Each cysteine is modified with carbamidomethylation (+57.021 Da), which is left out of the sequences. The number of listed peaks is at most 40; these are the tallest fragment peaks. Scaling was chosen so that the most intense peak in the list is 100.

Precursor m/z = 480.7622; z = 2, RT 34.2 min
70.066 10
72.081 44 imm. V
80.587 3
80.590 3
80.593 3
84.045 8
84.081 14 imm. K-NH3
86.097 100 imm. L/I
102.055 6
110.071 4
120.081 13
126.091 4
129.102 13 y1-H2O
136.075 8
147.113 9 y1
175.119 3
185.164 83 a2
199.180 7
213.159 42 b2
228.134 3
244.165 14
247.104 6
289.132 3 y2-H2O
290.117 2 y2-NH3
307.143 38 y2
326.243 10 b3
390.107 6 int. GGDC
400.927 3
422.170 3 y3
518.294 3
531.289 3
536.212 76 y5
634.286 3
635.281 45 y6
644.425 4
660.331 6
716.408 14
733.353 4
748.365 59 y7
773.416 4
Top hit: VILVGGDCK (99%)
Modified residues: only the fixed ones | Formula: C41H73N11O13S | Mass error: -1.2 ppm | Bonds covered: 6 of 8 | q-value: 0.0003 | Protein match: Venom protein (G4VTQ2) | Measured neutral mass: 959.510 Da | Order taken from the database: V1-I2

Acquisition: In terms of species, the sample is from Schistosoma mansoni. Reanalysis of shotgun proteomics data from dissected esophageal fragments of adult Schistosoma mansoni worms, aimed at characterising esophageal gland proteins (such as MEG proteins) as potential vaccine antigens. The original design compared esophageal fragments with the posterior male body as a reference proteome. The sample: material: esophageal fragment of adult worm; time: adult, 45 days after mouse infection. Enzyme: trypsin. MS/MS acquired on Q Exactive HF.